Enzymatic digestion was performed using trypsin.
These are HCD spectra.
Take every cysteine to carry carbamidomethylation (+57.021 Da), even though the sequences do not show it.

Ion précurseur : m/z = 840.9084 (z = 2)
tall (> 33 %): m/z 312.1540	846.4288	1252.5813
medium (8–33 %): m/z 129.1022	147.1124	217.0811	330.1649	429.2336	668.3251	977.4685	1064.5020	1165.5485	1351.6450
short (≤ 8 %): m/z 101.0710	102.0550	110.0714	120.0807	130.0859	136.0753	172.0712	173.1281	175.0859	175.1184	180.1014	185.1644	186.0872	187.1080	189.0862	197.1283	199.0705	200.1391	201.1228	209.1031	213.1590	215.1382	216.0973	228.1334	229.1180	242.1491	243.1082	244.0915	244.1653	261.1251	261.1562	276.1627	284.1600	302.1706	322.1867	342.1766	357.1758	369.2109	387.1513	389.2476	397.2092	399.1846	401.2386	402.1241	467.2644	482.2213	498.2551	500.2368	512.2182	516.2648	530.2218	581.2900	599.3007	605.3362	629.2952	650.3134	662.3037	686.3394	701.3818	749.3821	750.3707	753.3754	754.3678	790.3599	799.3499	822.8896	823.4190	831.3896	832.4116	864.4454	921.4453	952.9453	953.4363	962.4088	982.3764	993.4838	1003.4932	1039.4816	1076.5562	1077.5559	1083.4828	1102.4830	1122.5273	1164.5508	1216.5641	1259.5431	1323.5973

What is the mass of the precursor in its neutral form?
1679.802 Da, calculated as (m/z − 1.00728) × 2.

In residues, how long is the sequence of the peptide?
Residue count: 16.

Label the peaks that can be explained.
y1 +R 175.1184
y2 +T 276.1627
y3 +I 389.2476
y7 749.3821
y8 +P 846.4288
y9 +M 977.4685
y10 +S 1064.5020
y11 +T 1165.5485
y12 +S 1252.5813
y13 +V 1351.6450
b2 +DT 217.0811
b3 +I 330.1649
b4 +V 429.2336
b5 +S 516.2648
b2-H2O 199.0705
b3-H2O 312.1540
b5-H2O 498.2551
b6-H2O 599.3007
b7-H2O 686.3394
a2 189.0862
a3 302.1706
a4 401.2386
int IV-CO 185.1644
int VS 187.1080
int TI-H2O 197.1283
int IV 213.1590
int TI 215.1382
imm(E) 102.0550

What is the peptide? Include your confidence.
DTIVSTSMPGSSEITR (99%)

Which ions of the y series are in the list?
y1, y2, y3, y7, y8, y9, y10, y11, y12 and y13.